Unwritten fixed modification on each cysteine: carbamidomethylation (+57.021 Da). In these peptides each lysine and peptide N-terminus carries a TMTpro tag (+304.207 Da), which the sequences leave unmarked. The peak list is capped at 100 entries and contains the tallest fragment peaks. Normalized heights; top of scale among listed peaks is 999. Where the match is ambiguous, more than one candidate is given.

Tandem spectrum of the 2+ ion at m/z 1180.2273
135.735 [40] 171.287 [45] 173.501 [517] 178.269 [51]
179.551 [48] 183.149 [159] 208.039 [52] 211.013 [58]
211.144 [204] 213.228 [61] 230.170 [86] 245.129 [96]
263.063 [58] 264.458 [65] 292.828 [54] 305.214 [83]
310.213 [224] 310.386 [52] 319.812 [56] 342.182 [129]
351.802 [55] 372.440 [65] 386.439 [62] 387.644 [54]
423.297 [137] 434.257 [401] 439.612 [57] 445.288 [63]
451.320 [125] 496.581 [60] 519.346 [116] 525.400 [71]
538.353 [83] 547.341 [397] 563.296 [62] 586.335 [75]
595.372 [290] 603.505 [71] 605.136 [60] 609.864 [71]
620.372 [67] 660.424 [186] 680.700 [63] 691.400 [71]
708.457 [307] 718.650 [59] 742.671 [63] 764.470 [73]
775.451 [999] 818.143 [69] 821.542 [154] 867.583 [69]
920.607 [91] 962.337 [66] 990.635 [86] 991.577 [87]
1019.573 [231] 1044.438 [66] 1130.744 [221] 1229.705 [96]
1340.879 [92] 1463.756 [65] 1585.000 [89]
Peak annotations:
ion	m/z
int PI-CO	183.149
int PI	211.144
int PF	245.129
cleaved tag	305.214
int PLV	310.213
int PFP	342.182
int IPLV	423.297
b1	434.257
y1	451.320
a2	519.346
y2	538.353
b2	547.341
y3	595.372
b3	660.424
y4	708.457
b4	775.451
y5	821.542
y6	920.607
a6	991.577
b6	1019.573
y8	1130.744
b8	1229.705
y10	1340.879
y12	1585.000
Best candidate: ELIDPFPIPLVIIGSK, firm, 99%
Mods: only the fixed ones; Theoretical neutral mass: 2358.4424 Da; Precursor error: -1.0 ppm; Share of listed intensity explained: 63%; Bond coverage: 12 of 15; Taxon: Rattus norvegicus; Measured neutral mass: 2358.440 Da

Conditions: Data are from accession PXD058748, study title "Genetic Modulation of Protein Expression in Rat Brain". The sample under study is from Rattus norvegicus. Recorded for this sample: material: whole brain. Digestion enzyme: trypsin. Tandem mass spectra were obtained on Orbitrap Fusion by means of HCD fragmentation.